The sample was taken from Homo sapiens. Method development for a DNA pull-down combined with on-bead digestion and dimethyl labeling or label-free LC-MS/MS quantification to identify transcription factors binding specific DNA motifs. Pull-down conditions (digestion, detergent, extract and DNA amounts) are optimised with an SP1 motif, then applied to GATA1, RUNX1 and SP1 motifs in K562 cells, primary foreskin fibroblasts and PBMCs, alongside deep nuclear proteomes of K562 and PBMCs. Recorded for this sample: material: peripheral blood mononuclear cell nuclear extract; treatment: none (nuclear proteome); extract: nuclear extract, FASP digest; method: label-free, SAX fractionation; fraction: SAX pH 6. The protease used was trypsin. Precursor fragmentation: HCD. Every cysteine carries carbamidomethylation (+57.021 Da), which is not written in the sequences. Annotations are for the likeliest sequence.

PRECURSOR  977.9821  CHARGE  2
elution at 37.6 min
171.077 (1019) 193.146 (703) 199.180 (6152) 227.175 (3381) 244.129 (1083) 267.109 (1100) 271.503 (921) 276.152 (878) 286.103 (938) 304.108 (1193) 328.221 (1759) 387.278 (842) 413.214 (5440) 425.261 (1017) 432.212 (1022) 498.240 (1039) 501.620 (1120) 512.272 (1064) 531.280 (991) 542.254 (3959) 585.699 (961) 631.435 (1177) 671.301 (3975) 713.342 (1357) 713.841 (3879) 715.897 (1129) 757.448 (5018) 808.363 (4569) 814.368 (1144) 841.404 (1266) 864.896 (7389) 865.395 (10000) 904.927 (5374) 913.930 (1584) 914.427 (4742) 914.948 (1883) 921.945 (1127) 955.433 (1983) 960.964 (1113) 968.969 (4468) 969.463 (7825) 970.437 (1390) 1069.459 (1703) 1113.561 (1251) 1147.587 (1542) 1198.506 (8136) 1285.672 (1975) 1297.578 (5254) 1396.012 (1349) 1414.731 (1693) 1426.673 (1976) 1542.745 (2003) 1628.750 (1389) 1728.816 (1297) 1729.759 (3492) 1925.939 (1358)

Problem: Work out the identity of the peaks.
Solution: y2 = 276.152, y3 = 413.214, y4 = 542.254, y5 = 671.301, y6 = 808.363, y7 = 955.433, y8 = 1069.459, y9 = 1198.506, y10 = 1297.578, y11 2+ = 713.342, y13 2+ = 814.368, y14 = 1728.816, y14 2+ = 864.896, b2 = 227.175, b3 = 328.221, b7 = 757.448, b10 = 1147.587, b13 = 1542.745, b15 2+ = 904.927, b5-H2O = 512.272, a2 = 199.180, prec-H2O 2+ = 968.969, prec-NH3 2+ = 969.463, int(DK) = 244.129, int(HE) = 267.109, int(TSDK) = 432.212, y14 2+ M+1 = 865.395

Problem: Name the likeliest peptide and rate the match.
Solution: LITSDKVENFHEEHEK (very strong, 99%)

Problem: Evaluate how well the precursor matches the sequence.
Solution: Theoretical m/z 977.9789; mass error +3.3 ppm.